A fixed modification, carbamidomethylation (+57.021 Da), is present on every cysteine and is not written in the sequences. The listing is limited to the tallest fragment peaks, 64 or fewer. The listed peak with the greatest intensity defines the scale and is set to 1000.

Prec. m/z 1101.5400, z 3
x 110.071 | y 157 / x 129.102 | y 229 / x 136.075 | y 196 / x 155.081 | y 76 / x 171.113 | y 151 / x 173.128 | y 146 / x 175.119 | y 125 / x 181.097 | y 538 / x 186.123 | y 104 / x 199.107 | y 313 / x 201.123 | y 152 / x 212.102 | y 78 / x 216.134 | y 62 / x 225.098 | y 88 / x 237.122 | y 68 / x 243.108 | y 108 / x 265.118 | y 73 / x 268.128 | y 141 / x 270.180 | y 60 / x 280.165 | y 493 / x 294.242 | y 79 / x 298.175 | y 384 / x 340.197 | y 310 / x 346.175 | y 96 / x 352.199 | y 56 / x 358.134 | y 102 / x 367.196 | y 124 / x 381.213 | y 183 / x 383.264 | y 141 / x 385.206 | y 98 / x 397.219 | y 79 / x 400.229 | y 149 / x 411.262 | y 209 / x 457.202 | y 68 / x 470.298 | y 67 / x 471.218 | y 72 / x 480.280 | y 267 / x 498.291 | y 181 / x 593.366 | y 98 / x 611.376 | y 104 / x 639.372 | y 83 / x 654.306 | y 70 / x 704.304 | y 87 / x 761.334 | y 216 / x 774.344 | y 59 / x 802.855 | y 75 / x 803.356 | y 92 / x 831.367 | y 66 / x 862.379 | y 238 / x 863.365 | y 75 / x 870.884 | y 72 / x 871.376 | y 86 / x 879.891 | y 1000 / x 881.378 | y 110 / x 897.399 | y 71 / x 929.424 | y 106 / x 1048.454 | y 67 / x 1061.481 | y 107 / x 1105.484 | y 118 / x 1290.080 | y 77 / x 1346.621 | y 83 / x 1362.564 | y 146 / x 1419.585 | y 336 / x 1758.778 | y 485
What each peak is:
ion	m/z
imm(Y)	136.075
internal PG	155.081
internal PT-CO	171.113
a2	173.128
y1	175.119
internal PT-H2O	181.097
internal GK	186.123
internal PT	199.107
b2	201.123
internal PGG	212.102
internal TY-CO	237.122
internal TY	265.118
a3	270.180
b3-H2O	280.165
b3	298.175
internal PGGK	340.197
b4-H2O	381.213
internal SPTV	385.206
internal PGGKG	397.219
y3	400.229
internal PTVI	411.262
a5	470.298
b5-H2O	480.280
b5	498.291
b6-H2O	593.366
b6	611.376
internal PTVILD	639.372
y7	761.334
y14++	774.344
y15++	802.855
y15++ isotope	803.356
y16++	831.367
y8	862.379
y17-H2O++	870.884
y17-NH3++	871.376
y17++	879.891
y18++	929.424
y9	1048.454
y20++	1061.481
y10	1105.484
y24++	1290.080
y25++	1346.621
y12	1362.564
y13	1419.585
y17	1758.778
Assignment: LSPTVILDN(+0.98)QVTYVPGGKGPCGWTGGSCPQR - tentative, 60%; or LSPTVILDNQ(+0.98)VTYVPGGKGPCGWTGGSCPQR - doubtful, 30%; or LSPTVILDNQVTYVPGGKGPCGWTGGSCPQR with an M+1 precursor - doubtful, 10%
Organism: Homo sapiens

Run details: Sample from Homo sapiens. Sample conditions: material: peripheral blood mononuclear cells; treatment: inflammatory stimulation; extract: nuclear proteins; method: Q Exactive LC-MS/MS. Digest: trypsin. Ion dissociation was performed by HCD.